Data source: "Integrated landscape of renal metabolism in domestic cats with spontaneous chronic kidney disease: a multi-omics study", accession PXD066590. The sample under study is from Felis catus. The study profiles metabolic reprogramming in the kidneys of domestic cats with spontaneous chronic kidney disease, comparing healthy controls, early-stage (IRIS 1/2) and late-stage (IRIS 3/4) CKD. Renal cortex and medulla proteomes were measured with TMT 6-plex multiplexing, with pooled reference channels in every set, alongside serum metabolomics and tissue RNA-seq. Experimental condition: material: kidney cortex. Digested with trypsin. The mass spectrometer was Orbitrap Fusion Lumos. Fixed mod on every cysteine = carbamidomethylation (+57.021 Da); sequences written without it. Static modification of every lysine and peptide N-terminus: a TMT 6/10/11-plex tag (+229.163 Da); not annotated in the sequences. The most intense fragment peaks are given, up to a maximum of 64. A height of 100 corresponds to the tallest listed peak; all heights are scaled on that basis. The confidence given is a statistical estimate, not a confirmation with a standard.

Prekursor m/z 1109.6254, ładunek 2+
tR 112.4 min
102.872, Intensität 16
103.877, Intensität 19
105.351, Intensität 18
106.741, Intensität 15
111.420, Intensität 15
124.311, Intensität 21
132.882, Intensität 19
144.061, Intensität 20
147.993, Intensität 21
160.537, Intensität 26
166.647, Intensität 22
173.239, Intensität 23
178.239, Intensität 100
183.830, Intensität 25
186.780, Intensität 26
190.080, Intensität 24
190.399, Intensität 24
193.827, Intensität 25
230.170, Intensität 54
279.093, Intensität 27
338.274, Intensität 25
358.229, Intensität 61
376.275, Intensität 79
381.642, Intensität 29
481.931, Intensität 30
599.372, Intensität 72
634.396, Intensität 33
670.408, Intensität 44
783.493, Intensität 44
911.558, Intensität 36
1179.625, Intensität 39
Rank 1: QLQALQQSGSSVLSADK
Match confidence: 90%
Not ruled out: n/a
Explained intensity: 38%; Backbone bonds with an ion: 6 of 16; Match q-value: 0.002; Order not fixed by the main ion series: L2-Q3, Q7-D16
Peaks accounted for:
230.170 intact tag
358.229 b1
376.275 y1
599.372 b3
670.408 b4
783.493 b5
911.558 b6